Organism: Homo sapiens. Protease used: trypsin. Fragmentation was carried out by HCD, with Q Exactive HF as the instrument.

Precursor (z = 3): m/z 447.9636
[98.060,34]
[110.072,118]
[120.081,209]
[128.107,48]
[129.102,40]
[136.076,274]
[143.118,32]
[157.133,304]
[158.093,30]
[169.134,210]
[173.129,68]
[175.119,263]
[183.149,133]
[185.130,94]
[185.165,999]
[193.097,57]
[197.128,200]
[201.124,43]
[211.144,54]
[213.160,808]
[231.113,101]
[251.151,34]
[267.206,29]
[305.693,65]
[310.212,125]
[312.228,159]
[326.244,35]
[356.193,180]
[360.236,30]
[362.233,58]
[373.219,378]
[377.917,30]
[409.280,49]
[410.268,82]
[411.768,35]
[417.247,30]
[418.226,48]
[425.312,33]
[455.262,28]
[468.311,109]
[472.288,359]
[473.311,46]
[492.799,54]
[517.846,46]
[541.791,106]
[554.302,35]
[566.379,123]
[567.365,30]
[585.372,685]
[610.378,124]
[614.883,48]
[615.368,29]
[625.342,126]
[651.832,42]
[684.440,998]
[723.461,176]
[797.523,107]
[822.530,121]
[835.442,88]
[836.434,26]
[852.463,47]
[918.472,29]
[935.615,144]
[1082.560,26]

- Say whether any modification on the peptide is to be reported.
  The answer is yes: carbamidomethylation on K10.

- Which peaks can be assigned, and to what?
  175.119 y1, 360.236 y2, 610.378 y4, 305.693 y4^2, 723.461 y5, 362.233 y5^2, 822.530 y6, 411.768 y6^2, 935.615 y7, 468.311 y7^2, 517.846 y8^2, 377.917 y9^3, 410.268 y10^3, 211.144 b2, 158.093 y1-NH3, 183.149 a2, 110.072 imm(H)

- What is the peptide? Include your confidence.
  LPPVLVLHLK[Carbamidomethyl]R - probable, 90%